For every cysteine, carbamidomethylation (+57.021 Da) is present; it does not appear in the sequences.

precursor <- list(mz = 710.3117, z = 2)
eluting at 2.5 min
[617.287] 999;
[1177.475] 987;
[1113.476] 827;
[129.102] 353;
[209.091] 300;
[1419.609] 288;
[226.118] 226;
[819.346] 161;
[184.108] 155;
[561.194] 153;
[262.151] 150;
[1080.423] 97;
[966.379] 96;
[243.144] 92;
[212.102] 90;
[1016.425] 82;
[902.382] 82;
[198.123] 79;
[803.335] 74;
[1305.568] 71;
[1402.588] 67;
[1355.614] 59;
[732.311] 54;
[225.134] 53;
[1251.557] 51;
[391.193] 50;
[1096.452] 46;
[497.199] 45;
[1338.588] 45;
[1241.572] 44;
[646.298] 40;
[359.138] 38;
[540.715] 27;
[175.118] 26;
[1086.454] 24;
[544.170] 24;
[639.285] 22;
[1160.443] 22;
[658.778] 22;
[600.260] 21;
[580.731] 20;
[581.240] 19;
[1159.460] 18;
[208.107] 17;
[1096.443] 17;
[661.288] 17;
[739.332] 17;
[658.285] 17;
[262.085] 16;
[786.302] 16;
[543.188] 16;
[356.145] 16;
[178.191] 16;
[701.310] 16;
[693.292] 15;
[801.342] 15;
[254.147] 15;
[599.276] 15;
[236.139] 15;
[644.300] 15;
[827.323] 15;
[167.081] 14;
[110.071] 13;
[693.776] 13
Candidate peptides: {"NKPNM[+15.9949]SDPEESR": "almost certain, 99%"}
PTMs: oxidation on M5; Calculated monoisotopic mass: 1418.6096 Da; Share of listed intensity explained: 78%; Bonds covered: 10 of 11; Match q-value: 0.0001; Observed mass: 1418.609 Da; Residues the ladder does not order: P8-E9
Peak identities: 175.118 -> y1; 184.108 -> internal PN-CO; 212.102 -> internal PN; 225.134 -> b2-H2O; 226.118 -> b2-NH3; 243.144 -> b2; 262.085 -> internal NM[+15.9949]; 262.151 -> y2; 356.145 -> internal PEE; 359.138 -> internal PNM[+15.9949]; 391.193 -> y3; 540.715 -> y9²⁺; 561.194 -> internal PNM[+15.9949]SD; 580.731 -> y10-NH3²⁺; 599.276 -> y5-H2O; 600.260 -> y5-NH3; 617.287 -> y5; 701.310 -> p-H2O²⁺; 732.311 -> y6; 739.332 -> b7-CH4SO; 786.302 -> b7-NH3; 801.342 -> y7-H2O; 803.335 -> b7; 819.346 -> y7; 902.382 -> y8-CH4SO; 966.379 -> y8; 1016.425 -> y9-CH4SO; 1080.423 -> y9; 1113.476 -> y10-CH4SO; 1159.460 -> y10-H2O; 1160.443 -> y10-NH3; 1177.475 -> y10; 1241.572 -> y11-CH4SO; 1305.568 -> y11; 1419.609 -> p

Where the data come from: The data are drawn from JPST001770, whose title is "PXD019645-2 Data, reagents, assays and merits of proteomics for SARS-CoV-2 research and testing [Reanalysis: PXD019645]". Cell line proteomes, deep-scale with peptide fractionation; LC-MS/MS on an Orbitrap Fusion Lumos; reanalysed with MaxQuant. Protein cleavage by trypsin. The peptides were measured on Orbitrap Fusion Lumos.